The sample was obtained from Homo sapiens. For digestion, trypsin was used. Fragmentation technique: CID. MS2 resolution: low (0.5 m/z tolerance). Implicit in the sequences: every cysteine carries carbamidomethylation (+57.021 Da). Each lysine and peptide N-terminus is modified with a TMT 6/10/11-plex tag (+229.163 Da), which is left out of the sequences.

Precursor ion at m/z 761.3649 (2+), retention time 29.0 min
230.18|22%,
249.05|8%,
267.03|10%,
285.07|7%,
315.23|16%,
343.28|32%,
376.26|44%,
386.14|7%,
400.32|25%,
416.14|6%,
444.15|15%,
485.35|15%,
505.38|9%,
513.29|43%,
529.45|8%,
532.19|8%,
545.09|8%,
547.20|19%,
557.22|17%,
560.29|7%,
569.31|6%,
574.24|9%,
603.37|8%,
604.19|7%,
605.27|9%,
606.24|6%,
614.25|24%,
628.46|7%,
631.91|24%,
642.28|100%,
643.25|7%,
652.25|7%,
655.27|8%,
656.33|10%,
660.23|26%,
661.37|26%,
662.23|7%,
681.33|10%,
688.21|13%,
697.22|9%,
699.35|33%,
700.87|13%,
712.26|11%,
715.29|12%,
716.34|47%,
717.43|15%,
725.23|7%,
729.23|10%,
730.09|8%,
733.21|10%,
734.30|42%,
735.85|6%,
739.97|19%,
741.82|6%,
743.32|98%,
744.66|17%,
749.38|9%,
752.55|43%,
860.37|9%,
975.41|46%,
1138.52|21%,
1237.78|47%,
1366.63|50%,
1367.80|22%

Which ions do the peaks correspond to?
b10 = 1366.63; b9 = 1237.78; b7 = 975.41; parent-H2O²⁺ = 752.55; b10+i = 1367.80; b8 = 1138.52; y4 = 547.20; b3-NH3 = 557.22; b4 = 688.21; y2-H2O = 267.03; b3 = 574.24; b6 = 860.37; y2 = 285.07

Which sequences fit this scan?
NVMNATDYVEH
Assignment confidence: 98%

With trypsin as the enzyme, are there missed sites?
It has none.